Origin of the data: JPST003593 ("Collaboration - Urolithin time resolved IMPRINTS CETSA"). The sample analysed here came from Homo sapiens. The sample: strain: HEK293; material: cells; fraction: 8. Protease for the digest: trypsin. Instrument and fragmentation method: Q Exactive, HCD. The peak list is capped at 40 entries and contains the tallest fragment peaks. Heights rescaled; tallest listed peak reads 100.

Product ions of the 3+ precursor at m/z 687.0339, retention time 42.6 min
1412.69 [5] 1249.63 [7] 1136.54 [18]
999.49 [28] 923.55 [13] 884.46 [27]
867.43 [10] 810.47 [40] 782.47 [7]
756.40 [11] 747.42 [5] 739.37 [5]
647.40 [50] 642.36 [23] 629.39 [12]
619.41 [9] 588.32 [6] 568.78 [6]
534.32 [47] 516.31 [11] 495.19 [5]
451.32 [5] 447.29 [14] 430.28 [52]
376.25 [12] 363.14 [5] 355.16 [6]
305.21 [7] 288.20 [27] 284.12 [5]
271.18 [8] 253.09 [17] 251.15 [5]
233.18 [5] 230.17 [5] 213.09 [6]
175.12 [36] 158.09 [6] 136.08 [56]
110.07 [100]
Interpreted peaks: y1+ +R at 175.12 | y2+ +L at 288.20 | y4+ +AA at 430.28 | y6+ +PD at 642.36 | y7+ +N at 756.40 | y8+ +Q at 884.46 | y9+ +D at 999.49 | y10+ +H at 1136.54 | y10++ at 568.78 | y11+ +L at 1249.63 | y12+ +Y at 1412.69 | b1+ +(tmtpro)-A at 376.25 | b2+ +A at 447.29 | b3+ +S at 534.32 | b4+ +I at 647.40 | b5+ +Y at 810.47 | b6+ +L at 923.55 | b8++ +HD at 588.32 | y1-NH3+ at 158.09 | y2-NH3+ at 271.18 | y7-NH3+ at 739.37 | y8-NH3+ at 867.43 | b3-H2O+ at 516.31 | b4-H2O+ at 629.39 | a4+ at 619.41 | a5+ at 782.47 | int. PD at 213.09 | int. LH at 251.15 | int. HD at 253.09 | int. PDA at 284.12 | int. PDAA at 355.16 | int. HDQN at 495.19 | immonium H at 110.07 | immonium Y at 136.08 | cleaved tag at 305.21
Proposed sequence: (tmtpro)-AASIYLHDQNPDAALR [secure, 99%]
Calculated mass: 2058.0819 Da
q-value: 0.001
From protein: Coatomer subunit epsilon (COPE, O14579)
Location: 123-138
Organism: Homo sapiens
Precursor neutral mass: 2058.080 Da
Specificity: one end was not made by the enzyme
Order not shown by the fragments: P11-D12